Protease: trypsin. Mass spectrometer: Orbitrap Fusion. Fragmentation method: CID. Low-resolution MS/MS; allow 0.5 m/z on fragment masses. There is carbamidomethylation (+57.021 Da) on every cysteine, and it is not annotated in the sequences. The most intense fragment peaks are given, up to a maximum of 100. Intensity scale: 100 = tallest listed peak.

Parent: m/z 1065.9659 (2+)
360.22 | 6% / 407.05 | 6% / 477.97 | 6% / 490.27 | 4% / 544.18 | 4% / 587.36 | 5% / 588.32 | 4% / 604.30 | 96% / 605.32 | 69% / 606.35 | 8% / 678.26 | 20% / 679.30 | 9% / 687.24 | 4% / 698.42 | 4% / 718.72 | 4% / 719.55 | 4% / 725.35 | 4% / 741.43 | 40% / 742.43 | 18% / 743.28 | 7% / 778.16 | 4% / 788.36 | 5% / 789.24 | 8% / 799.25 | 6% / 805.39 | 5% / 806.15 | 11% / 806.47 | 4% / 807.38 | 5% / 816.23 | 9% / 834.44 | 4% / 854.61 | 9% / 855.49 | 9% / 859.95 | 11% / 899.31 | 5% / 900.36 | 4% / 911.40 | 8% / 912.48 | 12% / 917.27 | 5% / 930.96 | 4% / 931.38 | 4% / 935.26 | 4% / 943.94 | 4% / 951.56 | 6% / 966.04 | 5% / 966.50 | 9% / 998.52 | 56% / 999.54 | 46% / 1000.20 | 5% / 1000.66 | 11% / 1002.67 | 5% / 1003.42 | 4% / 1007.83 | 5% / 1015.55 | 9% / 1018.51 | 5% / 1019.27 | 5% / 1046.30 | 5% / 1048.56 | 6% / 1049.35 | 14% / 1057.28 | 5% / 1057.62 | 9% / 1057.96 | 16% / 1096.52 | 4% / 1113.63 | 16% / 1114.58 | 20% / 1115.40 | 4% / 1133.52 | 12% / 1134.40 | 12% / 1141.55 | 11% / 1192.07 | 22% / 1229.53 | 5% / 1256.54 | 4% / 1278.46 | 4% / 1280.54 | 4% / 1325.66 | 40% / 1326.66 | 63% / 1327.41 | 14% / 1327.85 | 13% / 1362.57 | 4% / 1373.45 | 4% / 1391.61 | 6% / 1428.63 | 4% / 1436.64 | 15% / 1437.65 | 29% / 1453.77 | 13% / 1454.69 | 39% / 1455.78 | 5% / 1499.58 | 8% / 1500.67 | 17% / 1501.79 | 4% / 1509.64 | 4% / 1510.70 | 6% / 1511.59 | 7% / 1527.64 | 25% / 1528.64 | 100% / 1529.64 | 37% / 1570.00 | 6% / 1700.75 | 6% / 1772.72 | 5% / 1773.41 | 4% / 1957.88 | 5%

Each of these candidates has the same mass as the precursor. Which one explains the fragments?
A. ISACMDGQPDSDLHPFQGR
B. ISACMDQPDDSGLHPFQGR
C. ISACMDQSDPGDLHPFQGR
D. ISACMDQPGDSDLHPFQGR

Option B, ISACMDQPDDSGLHPFQGR. Ion matches (b and y): 9 for A, 15 for B, 10 for C and 10 for D.

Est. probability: 99%
Explained peaks:
y3	360.22
y4-NH3	490.27
y5-NH3	587.36
y5	604.30
b6	678.26
b6 isotope	679.30
y6	741.43
y6 isotope	742.43
b7-H2O	788.36
b7-NH3	789.24
b7	806.15
y7	854.61
y8	911.40
y17 2+	966.04
y9	998.52
b9	1018.51
y10-NH3	1096.52
y10	1113.63
b10	1133.52
y12	1325.66
a13	1362.57
y13-NH3	1436.64
y13	1453.77
b14-H2O	1509.64
b14-NH3	1510.70
b14-NH3 isotope	1511.59
b14	1527.64